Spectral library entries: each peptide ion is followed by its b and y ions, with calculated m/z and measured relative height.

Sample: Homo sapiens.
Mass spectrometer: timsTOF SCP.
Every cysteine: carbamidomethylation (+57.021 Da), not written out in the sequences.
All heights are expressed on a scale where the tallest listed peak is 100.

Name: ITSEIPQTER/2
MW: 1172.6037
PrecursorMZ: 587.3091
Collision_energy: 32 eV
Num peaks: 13
215.139 2 b2
302.171 2 b3
304.162 3 y2
405.209 2 y3
431.214 18 b4
533.268 5 y4
544.298 6 b5
630.321 100 y5
641.350 1 b6
743.405 15 y6
872.447 7 y7
959.479 28 y8
1060.527 9 y9

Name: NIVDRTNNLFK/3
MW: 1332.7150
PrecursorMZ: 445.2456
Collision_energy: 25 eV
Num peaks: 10
294.181 86 y2
407.214 59 b7(2+)
407.265 52 y3
446.754 76 y7(2+)
504.267 74 y8(2+)
553.801 92 y9(2+)
610.343 100 y10(2+)
635.351 57 y5
736.399 62 y6
813.421 21 b7

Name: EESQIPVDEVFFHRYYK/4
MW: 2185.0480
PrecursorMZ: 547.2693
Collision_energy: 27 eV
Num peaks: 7
474.183 72 b4
530.772 61 y7(2+)
702.341 57 y10(2+)
766.399 100 y5
800.401 84 y12(2+)
857.415 32 b14(2+)
1027.458 49 b9

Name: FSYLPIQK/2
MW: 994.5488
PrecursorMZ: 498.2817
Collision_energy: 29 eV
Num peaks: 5
388.255 34 y3
485.308 100 y4
598.392 44 y5
761.456 33 y6
848.488 70 y7

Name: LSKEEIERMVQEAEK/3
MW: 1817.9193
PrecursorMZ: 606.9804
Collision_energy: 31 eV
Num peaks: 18
276.155 32 y2
347.193 54 y3
458.261 32 b4
495.755 100 y8(2+)
558.790 47 b9(2+)
560.277 38 y9(2+)
587.304 40 b5
604.294 36 y5
616.819 51 y10(2+)
681.340 83 y11(2+)
703.362 42 y6
736.874 41 b12(2+)
745.861 50 y12(2+)
772.393 46 b13(2+)
809.909 54 y13(2+)
834.403 23 y7
836.914 38 b14(2+)
853.425 48 y14(2+)

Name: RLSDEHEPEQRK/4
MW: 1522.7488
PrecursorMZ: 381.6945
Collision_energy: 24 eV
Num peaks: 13
270.192 60 b2
357.224 52 b3
369.680 27 b6(2+)
431.272 100 y3
434.201 52 b7(2+)
462.238 5 y7(2+)
472.251 76 b4
526.760 71 y8(2+)
560.315 75 y4
601.294 62 b5
657.368 37 y5
738.353 31 b6
786.410 27 y6

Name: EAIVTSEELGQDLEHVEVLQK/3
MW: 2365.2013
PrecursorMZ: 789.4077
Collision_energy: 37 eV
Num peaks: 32
201.087 49 b2
275.171 55 y2
314.171 44 b3
388.255 40 y3
413.239 63 b4
426.751 62 y7(2+)
487.324 34 y4
514.287 100 b5
601.319 33 b6
616.366 46 y5
669.357 66 y11(2+)
697.867 44 y12(2+)
715.435 24 y6
730.362 30 b7
754.409 79 y13(2+)
818.931 54 y14(2+)
826.394 42 b15(2+)
852.494 26 y7
859.404 9 b8
883.452 40 y15(2+)
926.968 48 y16(2+)
940.450 42 b17(2+)
972.488 21 b9
977.492 81 y17(2+)
981.536 32 y8
1027.026 44 y18(2+)
1029.510 32 b10
1083.568 20 y19(2+)
1209.647 9 y10
1337.706 30 y11
1385.679 4 b13
1394.727 22 y12

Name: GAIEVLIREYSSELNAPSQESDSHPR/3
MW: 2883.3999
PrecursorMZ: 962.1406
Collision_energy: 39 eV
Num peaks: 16
272.172 24 y2
470.261 54 b5
496.263 74 y4
570.257 59 y10(2+)
605.776 60 y11(2+)
611.290 32 y5
662.797 100 y12(2+)
724.375 77 b13(2+)
827.364 49 y7
837.938 43 b15(2+)
870.893 52 y16(2+)
873.457 78 b16(2+)
1042.455 76 y9
1139.508 19 y10
1144.636 64 b10
1208.080 59 y21(2+)

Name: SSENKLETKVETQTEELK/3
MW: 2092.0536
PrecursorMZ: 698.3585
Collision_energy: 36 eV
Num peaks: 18
424.722 14 y7(2+)
509.264 79 b9(2+)
518.282 46 y4
546.252 34 b5
558.798 77 b10(2+)
619.330 86 y5
623.320 85 b11(2+)
653.348 55 y11(2+)
659.336 66 b6
747.388 44 y6
774.412 50 y13(2+)
788.378 100 b7
788.397 41 b14(2+)
848.436 64 y7
917.439 43 b16(2+)
977.479 44 y8
1017.521 32 b9
1076.547 41 y9

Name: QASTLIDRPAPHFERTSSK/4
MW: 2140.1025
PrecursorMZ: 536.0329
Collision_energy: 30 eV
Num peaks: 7
388.183 38 b4
544.778 43 y9(2+)
578.326 5 y5
580.296 100 y10(2+)
614.351 10 b6
707.368 37 y6
854.437 30 y7

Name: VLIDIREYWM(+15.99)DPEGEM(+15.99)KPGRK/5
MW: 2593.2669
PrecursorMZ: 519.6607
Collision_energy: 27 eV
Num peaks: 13
360.235 51 y3
441.271 27 b4
457.288 45 y4
459.745 56 y8(2+)
524.266 71 y9(2+)
572.793 100 y10(2+)
585.383 22 y5
594.824 58 b9(2+)
630.306 54 y11(2+)
703.824 29 y12(2+)
710.456 34 b6
725.855 33 b11(2+)
1144.578 35 y10

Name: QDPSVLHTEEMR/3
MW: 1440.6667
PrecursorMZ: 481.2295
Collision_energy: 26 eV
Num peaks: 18
244.093 30 b2
306.159 45 y2
389.198 42 b7(2+)
401.679 84 y6(2+)
435.202 19 y3
458.221 31 y7(2+)
507.755 87 y8(2+)
527.246 17 b5
551.271 65 y9(2+)
564.245 36 y4
599.798 100 y10(2+)
640.330 34 b6
657.311 37 y11(2+)
665.292 83 y5
802.351 36 y6
915.435 16 y7
1014.504 15 y8
1101.536 16 y9